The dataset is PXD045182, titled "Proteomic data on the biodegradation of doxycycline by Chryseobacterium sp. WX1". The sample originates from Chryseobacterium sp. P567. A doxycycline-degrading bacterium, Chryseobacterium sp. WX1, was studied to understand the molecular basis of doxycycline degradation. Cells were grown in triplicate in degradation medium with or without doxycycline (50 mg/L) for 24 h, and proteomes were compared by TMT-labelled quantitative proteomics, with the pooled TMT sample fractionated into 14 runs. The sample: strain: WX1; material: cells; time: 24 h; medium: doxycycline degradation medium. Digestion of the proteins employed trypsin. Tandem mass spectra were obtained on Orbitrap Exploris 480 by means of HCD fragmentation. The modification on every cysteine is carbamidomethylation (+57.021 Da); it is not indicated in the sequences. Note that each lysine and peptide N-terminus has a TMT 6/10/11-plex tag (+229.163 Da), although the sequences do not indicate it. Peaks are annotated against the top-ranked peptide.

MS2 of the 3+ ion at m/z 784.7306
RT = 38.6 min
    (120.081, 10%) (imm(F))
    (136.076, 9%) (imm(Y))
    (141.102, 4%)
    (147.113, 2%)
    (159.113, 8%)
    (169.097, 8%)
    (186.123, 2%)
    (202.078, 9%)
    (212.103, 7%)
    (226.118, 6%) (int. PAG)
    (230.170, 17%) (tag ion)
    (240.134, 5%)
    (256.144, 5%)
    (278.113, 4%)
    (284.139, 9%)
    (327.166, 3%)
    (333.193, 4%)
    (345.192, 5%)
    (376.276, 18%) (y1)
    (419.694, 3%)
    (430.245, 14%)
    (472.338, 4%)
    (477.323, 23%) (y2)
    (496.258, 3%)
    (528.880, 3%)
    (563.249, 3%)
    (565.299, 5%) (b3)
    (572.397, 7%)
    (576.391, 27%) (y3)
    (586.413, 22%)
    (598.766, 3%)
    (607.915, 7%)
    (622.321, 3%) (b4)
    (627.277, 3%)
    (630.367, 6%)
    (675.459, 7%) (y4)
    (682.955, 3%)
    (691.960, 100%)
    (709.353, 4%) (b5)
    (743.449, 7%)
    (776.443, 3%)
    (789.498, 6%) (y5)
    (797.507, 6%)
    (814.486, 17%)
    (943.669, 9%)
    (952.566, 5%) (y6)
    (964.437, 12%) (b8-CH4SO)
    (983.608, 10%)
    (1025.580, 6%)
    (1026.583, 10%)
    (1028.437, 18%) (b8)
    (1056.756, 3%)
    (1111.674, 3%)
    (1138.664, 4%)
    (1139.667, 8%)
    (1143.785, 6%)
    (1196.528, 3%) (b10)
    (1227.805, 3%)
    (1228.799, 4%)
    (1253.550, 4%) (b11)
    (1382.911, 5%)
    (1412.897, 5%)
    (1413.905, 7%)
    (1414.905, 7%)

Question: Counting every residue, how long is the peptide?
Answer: It has 18 residues.

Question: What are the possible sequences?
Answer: GFMGSM[Oxidation]GDPAGFYNVVTK
ID confidence: almost certain

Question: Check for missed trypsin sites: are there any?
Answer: Count: 0.

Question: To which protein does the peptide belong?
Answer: TonB-dependent siderophore receptor (EU348_19685, A0A411DSC4, Chryseobacterium indologenes), residues 145 to 162; it is shared, with other genes numbering 1.